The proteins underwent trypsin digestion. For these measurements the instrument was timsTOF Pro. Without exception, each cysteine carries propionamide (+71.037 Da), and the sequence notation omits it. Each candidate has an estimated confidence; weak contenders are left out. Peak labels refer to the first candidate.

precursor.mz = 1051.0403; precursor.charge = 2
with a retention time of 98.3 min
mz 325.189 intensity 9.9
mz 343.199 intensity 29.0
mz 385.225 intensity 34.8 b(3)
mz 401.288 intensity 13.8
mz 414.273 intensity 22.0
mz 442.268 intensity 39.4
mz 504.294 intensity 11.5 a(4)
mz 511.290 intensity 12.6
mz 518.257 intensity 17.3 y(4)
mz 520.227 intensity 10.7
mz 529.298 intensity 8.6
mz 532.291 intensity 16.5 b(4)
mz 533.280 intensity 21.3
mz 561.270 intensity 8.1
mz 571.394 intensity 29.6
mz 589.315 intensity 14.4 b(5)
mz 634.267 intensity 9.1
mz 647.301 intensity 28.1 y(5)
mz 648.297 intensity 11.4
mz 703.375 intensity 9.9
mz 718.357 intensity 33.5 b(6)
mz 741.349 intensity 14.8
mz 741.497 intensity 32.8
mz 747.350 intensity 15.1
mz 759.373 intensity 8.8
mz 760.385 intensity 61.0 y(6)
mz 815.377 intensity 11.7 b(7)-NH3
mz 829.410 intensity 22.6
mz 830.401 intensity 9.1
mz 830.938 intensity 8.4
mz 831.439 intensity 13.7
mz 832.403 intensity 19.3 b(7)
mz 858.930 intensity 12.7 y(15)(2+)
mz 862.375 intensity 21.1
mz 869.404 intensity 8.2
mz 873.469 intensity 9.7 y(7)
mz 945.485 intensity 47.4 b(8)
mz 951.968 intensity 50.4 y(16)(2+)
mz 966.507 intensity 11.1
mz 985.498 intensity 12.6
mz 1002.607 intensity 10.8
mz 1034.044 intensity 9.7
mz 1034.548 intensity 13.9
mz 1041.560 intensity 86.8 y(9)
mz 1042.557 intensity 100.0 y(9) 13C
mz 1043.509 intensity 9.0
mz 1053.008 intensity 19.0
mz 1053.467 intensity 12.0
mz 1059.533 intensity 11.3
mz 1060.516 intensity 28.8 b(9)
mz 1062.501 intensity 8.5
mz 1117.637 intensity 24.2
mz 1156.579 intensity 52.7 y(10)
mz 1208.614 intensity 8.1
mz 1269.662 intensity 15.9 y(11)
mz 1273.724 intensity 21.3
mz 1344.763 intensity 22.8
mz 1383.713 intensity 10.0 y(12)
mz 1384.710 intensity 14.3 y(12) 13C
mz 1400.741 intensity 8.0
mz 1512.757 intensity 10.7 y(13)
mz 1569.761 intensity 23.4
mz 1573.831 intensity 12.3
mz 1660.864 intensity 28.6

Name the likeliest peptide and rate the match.
VVWFGENLDPAILEEVDR [0.99]

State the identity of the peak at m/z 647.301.
m/z 647.301 corresponds to y(5), i.e. the last 5 residues (EEVDR), charge 1+.

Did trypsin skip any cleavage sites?
Count: 0.